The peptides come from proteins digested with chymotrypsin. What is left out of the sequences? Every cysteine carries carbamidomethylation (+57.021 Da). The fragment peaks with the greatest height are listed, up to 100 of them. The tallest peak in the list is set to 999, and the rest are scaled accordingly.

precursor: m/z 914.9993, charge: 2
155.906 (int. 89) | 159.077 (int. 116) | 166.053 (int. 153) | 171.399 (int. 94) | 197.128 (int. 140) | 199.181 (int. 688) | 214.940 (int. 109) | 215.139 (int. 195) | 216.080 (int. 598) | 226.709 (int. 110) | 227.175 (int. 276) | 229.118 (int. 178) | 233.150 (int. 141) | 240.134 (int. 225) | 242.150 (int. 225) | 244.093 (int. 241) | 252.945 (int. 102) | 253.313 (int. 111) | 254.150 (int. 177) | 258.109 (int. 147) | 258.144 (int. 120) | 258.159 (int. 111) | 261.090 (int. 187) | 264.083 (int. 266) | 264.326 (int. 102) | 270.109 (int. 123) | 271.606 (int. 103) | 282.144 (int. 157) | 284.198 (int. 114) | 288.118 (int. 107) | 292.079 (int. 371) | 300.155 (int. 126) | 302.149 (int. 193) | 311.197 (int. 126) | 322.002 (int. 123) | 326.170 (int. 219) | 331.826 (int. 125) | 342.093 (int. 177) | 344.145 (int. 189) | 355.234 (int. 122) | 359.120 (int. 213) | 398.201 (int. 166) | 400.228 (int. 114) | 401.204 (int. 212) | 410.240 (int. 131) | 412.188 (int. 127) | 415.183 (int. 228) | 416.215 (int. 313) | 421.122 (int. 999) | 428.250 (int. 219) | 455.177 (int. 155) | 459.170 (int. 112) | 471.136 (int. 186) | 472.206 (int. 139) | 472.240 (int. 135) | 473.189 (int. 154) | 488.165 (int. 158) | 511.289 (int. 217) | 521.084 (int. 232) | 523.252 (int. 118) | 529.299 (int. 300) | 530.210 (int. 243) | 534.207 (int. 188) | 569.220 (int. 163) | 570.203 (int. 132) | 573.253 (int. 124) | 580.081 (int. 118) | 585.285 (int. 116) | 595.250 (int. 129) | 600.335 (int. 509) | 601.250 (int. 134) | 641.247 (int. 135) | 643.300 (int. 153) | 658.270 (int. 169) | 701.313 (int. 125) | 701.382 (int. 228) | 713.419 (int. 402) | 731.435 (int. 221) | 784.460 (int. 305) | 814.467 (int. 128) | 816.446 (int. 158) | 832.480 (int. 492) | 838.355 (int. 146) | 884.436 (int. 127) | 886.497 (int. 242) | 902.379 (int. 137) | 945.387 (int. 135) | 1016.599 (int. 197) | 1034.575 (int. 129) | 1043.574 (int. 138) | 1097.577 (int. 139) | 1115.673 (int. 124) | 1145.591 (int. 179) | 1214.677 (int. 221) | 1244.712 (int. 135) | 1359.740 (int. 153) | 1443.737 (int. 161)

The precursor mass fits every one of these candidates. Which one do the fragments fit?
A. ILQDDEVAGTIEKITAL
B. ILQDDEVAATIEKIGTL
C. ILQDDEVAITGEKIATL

C; ILQDDEVAITGEKIATL. Matching b and y ions: 8 for A, 9 for B and 11 for C.

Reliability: 99%
Annotated peaks: [(199.181, "a2+"), (215.139, "y2-H2O+"), (227.175, "b2+"), (233.150, "y2+"), (355.234, "b3+"), (585.285, "b5+"), (713.419, "y7-H2O+"), (731.435, "y7+"), (814.467, "y8-H2O+"), (832.480, "y8+"), (884.436, "b8+"), (1016.599, "y10+"), (1115.673, "y11+"), (1244.712, "y12+"), (1359.740, "y13+")]